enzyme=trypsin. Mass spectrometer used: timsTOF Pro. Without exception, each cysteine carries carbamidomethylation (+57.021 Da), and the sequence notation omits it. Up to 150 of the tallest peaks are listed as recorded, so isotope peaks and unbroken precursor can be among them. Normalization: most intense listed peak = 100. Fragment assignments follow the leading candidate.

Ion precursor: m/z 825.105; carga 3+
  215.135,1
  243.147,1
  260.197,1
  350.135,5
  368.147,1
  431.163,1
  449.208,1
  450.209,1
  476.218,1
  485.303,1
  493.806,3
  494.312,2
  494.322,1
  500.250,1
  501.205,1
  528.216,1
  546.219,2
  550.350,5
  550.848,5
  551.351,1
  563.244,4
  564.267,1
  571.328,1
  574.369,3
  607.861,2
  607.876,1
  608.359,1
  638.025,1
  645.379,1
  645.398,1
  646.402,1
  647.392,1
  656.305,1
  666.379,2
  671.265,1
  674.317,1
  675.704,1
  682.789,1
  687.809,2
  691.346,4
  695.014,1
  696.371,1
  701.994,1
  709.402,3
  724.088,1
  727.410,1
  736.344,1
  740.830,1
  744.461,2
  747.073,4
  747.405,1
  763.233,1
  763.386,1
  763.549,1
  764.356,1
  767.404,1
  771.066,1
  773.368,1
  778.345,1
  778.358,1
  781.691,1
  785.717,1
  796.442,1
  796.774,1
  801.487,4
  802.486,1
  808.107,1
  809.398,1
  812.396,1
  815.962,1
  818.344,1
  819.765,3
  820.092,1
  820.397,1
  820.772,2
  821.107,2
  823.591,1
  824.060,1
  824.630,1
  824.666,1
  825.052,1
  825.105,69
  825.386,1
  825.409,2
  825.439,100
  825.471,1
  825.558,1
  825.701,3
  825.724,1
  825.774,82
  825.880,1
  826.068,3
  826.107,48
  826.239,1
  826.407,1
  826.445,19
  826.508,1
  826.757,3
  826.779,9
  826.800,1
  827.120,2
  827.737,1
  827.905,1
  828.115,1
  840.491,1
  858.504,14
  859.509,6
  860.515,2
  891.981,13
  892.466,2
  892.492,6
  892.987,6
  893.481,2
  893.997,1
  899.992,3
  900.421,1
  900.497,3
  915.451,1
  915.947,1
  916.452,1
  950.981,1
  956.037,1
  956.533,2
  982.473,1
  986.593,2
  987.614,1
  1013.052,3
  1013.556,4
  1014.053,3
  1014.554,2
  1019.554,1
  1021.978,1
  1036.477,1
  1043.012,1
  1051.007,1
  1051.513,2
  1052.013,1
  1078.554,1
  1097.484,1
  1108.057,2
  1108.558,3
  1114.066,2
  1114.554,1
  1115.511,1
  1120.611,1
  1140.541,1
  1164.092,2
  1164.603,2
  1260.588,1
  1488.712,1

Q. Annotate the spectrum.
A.
260.197	y2
645.398	y7
744.461	y8
801.487	y9
858.504	y10
986.593	y11
493.806	y11^2
550.350	y12^2
607.861	y13^2
891.981	y19^2
956.037	y20^2
1013.052	y21^2
747.073	y23^3
350.135	b3
449.208	b4
563.244	b5
691.346	b6
687.809	b13^2
1051.007	b22^2
1164.092	b24^2
840.491	y10-H2O
546.219	b5-NH3
674.317	b6-NH3
564.267	b11-NH3^2
827.905	b16-H2O^2
825.105	prec^3
243.147	internal NK
476.218	internal FDVN
450.209	b4+i
494.312	y11^2+i
550.848	y12^2+i
551.351	y12^2+2i
608.359	y13^2+i
747.405	y23^3+i
802.486	y9+i
825.439	prec^3+i
859.509	y10+i
860.515	y10+2i
1013.556	y21^2+i
1014.053	y21^2+2i
1014.554	y21^2+3i
1051.513	b22^2+i
1052.013	b22^2+2i
1164.603	b24^2+i

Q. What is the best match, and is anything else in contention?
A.
1. SFDVNKPGAEVDDLKGGVAGGSILK (99%)